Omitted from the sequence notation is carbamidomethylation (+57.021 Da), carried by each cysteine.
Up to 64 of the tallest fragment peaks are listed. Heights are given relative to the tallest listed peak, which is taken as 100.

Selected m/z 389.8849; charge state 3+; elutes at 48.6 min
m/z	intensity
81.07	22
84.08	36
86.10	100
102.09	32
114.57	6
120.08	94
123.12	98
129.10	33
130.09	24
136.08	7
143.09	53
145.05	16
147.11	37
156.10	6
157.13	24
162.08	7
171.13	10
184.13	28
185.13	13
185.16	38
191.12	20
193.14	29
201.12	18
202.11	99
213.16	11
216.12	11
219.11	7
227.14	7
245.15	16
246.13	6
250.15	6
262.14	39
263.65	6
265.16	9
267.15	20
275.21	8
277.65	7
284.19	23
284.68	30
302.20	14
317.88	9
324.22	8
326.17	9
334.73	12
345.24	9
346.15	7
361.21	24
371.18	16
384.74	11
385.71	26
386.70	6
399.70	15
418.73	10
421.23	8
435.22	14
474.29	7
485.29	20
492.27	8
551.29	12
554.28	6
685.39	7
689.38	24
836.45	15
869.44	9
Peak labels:
immonium L/I: 86.10
immonium F: 120.08
y(1): 147.11
immonium K-NH3: 84.08
y(1)-H2O: 129.10
a(2): 157.13
y(6): 689.38
y(1)-NH3: 130.09
y(7): 836.45
b(2): 185.13
y(7)++: 418.73
y(2): 275.21
y(8)++: 492.27
Candidate peptides:
1. LAFFGEEVKK | 0.99
PTMs: none
Mass error: -0.6 ppm
Matched intensity: 31%
Bonds covered: 5 of 9
Organism: Ectocarpus siliculosus
Neutral mass: 1166.633 Da
Order not fixed by the main ion series: L1-A2, G5-V8

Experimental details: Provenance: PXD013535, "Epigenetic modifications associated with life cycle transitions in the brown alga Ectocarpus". The biological source of the sample is Ectocarpus siliculosus. Sample details: strain: Ec32; material: histones from isolated nuclei; extract: acid-extracted histones, SDS-PAGE gel band, protease digest. The proteins underwent trypsin digestion. The fragmentation method was HCD, and the measurements were made on Q Exactive HF-X.